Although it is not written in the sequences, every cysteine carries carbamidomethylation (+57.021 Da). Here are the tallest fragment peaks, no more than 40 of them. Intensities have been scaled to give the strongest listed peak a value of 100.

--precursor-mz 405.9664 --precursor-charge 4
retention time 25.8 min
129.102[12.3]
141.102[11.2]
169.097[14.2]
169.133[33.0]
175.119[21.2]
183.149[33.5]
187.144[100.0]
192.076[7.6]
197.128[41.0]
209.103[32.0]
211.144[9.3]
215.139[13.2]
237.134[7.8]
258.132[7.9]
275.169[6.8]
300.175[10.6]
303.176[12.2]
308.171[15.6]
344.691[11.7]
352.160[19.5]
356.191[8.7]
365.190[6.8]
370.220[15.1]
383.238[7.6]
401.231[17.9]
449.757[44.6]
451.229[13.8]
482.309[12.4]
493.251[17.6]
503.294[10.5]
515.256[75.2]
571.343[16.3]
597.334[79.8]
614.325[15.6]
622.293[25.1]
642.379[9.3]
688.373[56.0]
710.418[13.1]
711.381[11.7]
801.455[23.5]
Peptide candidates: {"AHVGQETPLGQEAKR": "99%"}
PTMs: none
Molecular formula: C68H113N23O23
Protein's organism: Amycolatopsis mediterranei
Neutral mass: 1619.836 Da
Identified fragments:
* 175.119 = y1
* 503.294 = y4
* 688.373 = y6
* 344.691 = y6(2+)
* 801.455 = y7
* 401.231 = y7(2+)
* 449.757 = y8(2+)
* 300.175 = y8(3+)
* 209.103 = b2
* 308.171 = b3
* 365.190 = b4
* 493.251 = b5
* 622.293 = b6
* 614.325 = y5-NH3

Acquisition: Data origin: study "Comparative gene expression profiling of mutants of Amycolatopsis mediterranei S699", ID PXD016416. Sample organism: Amycolatopsis mediterranei S699. Experimental condition: material: cells. The sample was digested using trypsin. Run on Q Exactive.